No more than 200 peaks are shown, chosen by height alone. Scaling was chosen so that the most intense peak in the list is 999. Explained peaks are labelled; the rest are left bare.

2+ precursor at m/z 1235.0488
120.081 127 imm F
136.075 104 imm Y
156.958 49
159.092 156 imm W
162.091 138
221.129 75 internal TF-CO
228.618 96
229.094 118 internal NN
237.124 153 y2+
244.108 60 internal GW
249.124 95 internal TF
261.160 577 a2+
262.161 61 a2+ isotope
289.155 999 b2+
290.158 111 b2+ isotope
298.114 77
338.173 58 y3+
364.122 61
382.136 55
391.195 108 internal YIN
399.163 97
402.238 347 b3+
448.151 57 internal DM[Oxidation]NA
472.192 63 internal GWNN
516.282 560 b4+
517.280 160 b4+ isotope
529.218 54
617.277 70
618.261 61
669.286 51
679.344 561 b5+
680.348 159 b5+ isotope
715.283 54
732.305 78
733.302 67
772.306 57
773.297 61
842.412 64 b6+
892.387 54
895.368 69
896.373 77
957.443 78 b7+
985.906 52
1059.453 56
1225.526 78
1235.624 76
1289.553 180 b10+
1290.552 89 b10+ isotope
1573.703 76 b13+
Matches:
#1 [Delta:H(2)C(2)]-VYINYYDM[Oxidation]NAANVGWNNSTFA | 90%
Mods: an acetaldehyde adduct on the N-terminus and oxidation on M8 | Calculated mass: 2468.0743 Da | Error: +3.5 ppm | Matched intensity: 77% | Backbone bonds with an ion: 10 of 20 | From protein: Macrophage migration inhibitory factor (MIF, P14174) | Location: 95-115 | Organism: Homo sapiens

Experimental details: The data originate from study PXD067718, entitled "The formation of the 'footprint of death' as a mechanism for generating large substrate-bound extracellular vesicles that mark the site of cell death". The origin of the sample is Homo sapiens. Sample conditions: strain: A431; treatment: BH3-mimetic cocktail (ABT-737 plus S63845); dose: 2.5 µM ABT-737, 0.5 µM S63845. The enzyme used for digestion was trypsin. Run on Orbitrap Eclipse, fragmented with HCD.